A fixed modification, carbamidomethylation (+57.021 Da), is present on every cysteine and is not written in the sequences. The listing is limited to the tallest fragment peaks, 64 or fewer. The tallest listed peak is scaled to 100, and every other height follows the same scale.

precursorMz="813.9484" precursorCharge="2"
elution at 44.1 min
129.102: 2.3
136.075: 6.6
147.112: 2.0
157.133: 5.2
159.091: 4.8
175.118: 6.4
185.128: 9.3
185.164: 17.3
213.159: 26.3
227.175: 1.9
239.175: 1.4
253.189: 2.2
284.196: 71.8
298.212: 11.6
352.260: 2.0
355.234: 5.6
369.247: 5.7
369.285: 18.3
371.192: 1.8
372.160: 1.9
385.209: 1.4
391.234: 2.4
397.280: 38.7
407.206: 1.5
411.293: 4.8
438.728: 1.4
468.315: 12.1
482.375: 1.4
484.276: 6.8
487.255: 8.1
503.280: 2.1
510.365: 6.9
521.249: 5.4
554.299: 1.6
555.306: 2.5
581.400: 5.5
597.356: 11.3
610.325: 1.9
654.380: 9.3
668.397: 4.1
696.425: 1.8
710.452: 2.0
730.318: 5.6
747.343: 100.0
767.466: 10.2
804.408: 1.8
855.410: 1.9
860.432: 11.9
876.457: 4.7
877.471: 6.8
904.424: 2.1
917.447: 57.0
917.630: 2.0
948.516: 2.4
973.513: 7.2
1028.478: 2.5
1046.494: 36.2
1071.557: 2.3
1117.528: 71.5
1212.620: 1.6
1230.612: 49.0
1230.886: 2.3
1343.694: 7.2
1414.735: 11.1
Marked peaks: 747.343: y6, 284.196: b3, 1117.528: y10, 917.447: y8, 1230.612: y11, 397.280: b4, 1046.494: y9, 213.159: b2, 369.285: a4, 185.164: a2, 860.432: y7, 298.212: internal IAI, 1414.735: y13, 767.466: b8, 185.128: internal IA, 1343.694: y12, 510.365: b5, 175.118: y1, 369.247: internal AIIA, 730.318: y6-NH3, 581.400: b6, 521.249: y4, 157.133: internal IA-CO, 411.293: internal IAII, 1028.478: y9-H2O, 227.175: internal II, 371.192: internal IAEG, 407.206: y3
Rank 1: VIAIIAEGIPENMTR, very strong, 99%
PTMs: none; Elemental formula: C71H123N19O22S; Precursor mass error: +0.7 ppm; Share of listed intensity explained: 82%; Source protein: ATP-citrate synthase (NEZAVI_LOCUS9410, A0A9P0HD35); Protein positions: 576-590; Protein's organism: Nezara viridula; Neutral mass: 1625.882 Da

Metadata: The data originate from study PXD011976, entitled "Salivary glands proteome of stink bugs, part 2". Sample organism: Nezara viridula. Sample conditions: material: salivary glands; sex and stage: mature female; extract: soluble protein extract, trypsin digest. Digestion: trypsin. Instrument of acquisition: Q Exactive Plus.